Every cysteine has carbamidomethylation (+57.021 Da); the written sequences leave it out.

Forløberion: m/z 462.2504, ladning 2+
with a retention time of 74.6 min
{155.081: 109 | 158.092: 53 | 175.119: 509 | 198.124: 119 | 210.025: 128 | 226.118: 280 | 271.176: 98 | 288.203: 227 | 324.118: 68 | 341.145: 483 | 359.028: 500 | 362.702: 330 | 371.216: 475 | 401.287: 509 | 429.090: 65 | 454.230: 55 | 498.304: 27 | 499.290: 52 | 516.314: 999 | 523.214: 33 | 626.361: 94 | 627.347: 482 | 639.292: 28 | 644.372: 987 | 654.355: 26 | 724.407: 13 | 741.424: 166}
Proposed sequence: [-17.0265]-QAPQDLIR
Conf.: 0.99
Formula: C40H66N12O13
Intensity explained: 88%
Bonds covered: 6 of 7
Organism: Salmo salar
Measured neutral mass: 922.486 Da
Order not shown by the fragments: Q1-A2
Peak identities:
{155.081: 109 [a2] | 158.092: 53 [y1-NH3] | 175.119: 509 [y1] | 198.124: 119 [int PQ-CO] | 210.025: 128 [?] | 226.118: 280 [int PQ] | 271.176: 98 [y2-NH3] | 288.203: 227 [y2] | 324.118: 68 [?] | 341.145: 483 [int PQD] | 359.028: 500 [?] | 362.702: 330 [y6-NH3^2+] | 371.216: 475 [y6^2+] | 401.287: 509 [y3] | 429.090: 65 [?] | 454.230: 55 [int PQDL] | 498.304: 27 [y4-H2O] | 499.290: 52 [y4-NH3] | 516.314: 999 [y4] | 523.214: 33 [b5] | 626.361: 94 [y5-H2O] | 627.347: 482 [y5-NH3] | 639.292: 28 [?] | 644.372: 987 [y5] | 654.355: 26 [?] | 724.407: 13 [?] | 741.424: 166 [y6]}

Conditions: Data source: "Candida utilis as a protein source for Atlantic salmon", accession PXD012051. The sample is from Salmo salar. Conditions of this sample: material: blood plasma. Proteolytic enzyme: trypsin. What were the spectra measured on? Q Exactive.